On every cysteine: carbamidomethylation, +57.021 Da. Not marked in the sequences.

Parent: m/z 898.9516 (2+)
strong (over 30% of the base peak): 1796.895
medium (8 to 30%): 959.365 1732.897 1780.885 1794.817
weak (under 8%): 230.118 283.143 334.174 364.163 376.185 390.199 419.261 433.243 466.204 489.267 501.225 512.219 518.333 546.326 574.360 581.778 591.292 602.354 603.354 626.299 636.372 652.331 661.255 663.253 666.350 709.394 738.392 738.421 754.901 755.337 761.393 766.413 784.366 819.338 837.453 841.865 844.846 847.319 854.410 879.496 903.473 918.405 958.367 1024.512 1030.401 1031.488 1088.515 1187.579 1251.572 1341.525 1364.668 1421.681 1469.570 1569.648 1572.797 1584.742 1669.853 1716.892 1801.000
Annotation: b4+ at 433.243; y4+ at 466.204; a5+ at 518.333; b5+ at 546.326; y11++ at 626.299; b12++ at 666.350; b6+ at 709.394; a7+ at 738.421; y7-CH4SO+ at 755.337; b7+ at 766.413; y14-NH3++ at 784.366; y7+ at 819.338; y8-CH4SO+ at 854.410; b8+ at 879.496; y8+ at 918.405; y10-CH4SO+ at 1024.512; y9+ at 1031.488; y10+ at 1088.515; y11-CH4SO+ at 1187.579; y11+ at 1251.572; y12+ at 1364.668; y13+ at 1421.681; y14+ at 1584.742; p+ at 1796.895
Match: VLYGLYGIVEHSGSM[+15.9949]R (0.99)
Modified residues: oxidation on M15; Chemical formula: C80H125N21O24S; Mass error: -2.3 ppm; Share of listed intensity explained: 56%; Bonds covered: 9 of 15; Taxon: Mus musculus; Precursor neutral mass: 1795.889 Da; Stretches of unproven order: V1-L2, E10-S12, G13-R16

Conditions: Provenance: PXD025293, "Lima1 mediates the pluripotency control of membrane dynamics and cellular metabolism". The sample is from Mus musculus. Experimental condition: treatment: proximity-dependent biotinylation of Lima1 interactors; extract: anti-biotin antibody enrichment of biotinylated peptides. Digestion of the proteins employed trypsin. The mass spectrometer was timsTOF Pro. Fragment peaks have been charge-reduced to 1+ wherever their charge could be determined.